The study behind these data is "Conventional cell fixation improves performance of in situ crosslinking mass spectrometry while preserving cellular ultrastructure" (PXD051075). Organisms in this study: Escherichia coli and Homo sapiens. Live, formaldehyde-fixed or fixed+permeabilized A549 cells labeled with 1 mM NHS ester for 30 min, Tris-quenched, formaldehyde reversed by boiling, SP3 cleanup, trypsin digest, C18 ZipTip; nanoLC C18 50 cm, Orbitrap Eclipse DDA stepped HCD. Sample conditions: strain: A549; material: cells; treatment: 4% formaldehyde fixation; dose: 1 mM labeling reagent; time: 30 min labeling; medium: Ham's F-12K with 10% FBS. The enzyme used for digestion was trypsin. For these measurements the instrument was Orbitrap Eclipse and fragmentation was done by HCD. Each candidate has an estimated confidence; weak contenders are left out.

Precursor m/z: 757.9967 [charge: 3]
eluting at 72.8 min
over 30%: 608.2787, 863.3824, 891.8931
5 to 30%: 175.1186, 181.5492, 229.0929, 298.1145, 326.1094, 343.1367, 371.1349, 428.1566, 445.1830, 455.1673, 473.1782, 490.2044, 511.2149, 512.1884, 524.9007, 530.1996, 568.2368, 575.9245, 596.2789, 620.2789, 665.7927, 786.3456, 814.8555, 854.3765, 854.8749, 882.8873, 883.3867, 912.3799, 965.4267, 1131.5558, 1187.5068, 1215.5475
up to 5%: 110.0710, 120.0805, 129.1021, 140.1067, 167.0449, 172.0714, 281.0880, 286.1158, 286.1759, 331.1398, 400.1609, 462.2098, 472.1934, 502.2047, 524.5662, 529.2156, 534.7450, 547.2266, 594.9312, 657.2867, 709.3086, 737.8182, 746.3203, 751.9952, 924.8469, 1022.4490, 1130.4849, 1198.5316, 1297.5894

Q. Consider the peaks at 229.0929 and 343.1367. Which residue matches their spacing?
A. Here the gap is 114.0438, a match for asparagine (N) with its residue mass of 114.0429.

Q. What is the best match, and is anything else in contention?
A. GGGGNFGPGPGSN[+0.9840]FRGGSDGYGSGR [near certain, 99%]

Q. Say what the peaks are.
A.
m/z 120.08: immonium F
m/z 172.07: b(3)
m/z 175.12: y(1)
m/z 229.09: b(4)
m/z 286.12: internal-GGGN
m/z 326.11: b(5)-NH3
m/z 343.14: b(5)
m/z 462.21: a(6)
m/z 472.19: b(6)-H2O
m/z 473.18: b(6)-NH3
m/z 490.20: b(6)
m/z 511.21: internal-PGPGSN[+0.9840]
m/z 529.22: b(7)-H2O
m/z 530.20: b(7)-NH3
m/z 534.75: y(11)++
m/z 547.23: b(7)
m/z 596.28: y(6)
m/z 608.28: y(12)++
m/z 665.79: y(13)++
m/z 752.00: parent-H2O+++
m/z 786.35: y(16)++
m/z 814.86: y(17)++
m/z 854.38: y(18)-H2O++
m/z 854.87: y(18)-NH3++
m/z 863.38: y(18)++
m/z 882.89: y(19)-H2O++
m/z 883.39: y(19)-NH3++
m/z 891.89: y(19)++
m/z 912.38: y(10)
m/z 965.43: y(20)++
m/z 1022.45: y(21)++
m/z 1198.53: y(12)-NH3
m/z 1215.55: y(12)

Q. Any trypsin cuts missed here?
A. 1 missed: after R15.

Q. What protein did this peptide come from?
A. Heterogeneous nuclear ribonucleoproteins A2/B1 (HNRNPA2B1, P22626, Homo sapiens), residues 214 to 238.

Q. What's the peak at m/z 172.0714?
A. m/z 172.0714, ion b(3), the first 3 residues (GGG), charge 1+.

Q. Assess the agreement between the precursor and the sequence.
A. The calculated value is m/z 757.9969, and the resulting error is -0.3 ppm.